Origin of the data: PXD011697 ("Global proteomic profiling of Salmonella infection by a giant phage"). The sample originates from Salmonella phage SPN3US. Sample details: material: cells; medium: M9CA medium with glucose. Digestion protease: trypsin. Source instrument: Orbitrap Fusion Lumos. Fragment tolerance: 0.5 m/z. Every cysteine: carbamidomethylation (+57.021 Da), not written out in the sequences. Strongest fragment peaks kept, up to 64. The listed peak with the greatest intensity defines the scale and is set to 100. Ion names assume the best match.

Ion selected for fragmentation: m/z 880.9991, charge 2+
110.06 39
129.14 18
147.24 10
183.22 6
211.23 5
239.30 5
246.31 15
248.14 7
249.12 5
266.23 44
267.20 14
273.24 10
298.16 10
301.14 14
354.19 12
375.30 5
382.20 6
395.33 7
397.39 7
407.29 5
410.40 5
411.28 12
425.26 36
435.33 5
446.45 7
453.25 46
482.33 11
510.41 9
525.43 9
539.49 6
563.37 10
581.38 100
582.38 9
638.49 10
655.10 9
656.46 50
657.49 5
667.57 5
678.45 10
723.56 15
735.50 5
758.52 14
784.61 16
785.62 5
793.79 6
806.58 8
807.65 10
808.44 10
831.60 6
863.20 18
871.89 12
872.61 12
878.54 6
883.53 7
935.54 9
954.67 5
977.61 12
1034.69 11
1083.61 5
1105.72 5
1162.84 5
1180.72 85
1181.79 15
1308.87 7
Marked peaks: 147.24 y1, 246.31 y2, 375.30 y3, 446.45 y4, 656.46 y6, 784.61 y7, 883.53 y8, 954.67 y9, 1083.61 y10, 1180.72 y11, 1308.87 y12, 655.10 y12 2+, 723.56 y13 2+, 831.60 y15 2+, 453.25 b4, 581.38 b5, 678.45 b6, 807.65 b7, 878.54 b8, 977.61 b9, 1105.72 b10, 758.52 b14 2+, 129.14 y1-H2O, 638.49 y6-H2O, 1162.84 y11-H2O, 298.16 b3-H2O, 435.33 b4-H2O, 563.37 b5-H2O, 425.26 a4, 871.89 p-H2O 2+, 110.06 imm H, 582.38 b5 iso1, 657.49 y6 iso1, 785.62 y7 iso1, 1181.79 y11 iso1
Best match: VSEHKPEAVKPLAEVK
Posterior probability: 0.99
PTMs: none; Chemical formula: C79H133N21O24; Calculated monoisotopic mass: 1759.9832 Da; Bonds covered: 13 of 15; Measured neutral mass: 1759.984 Da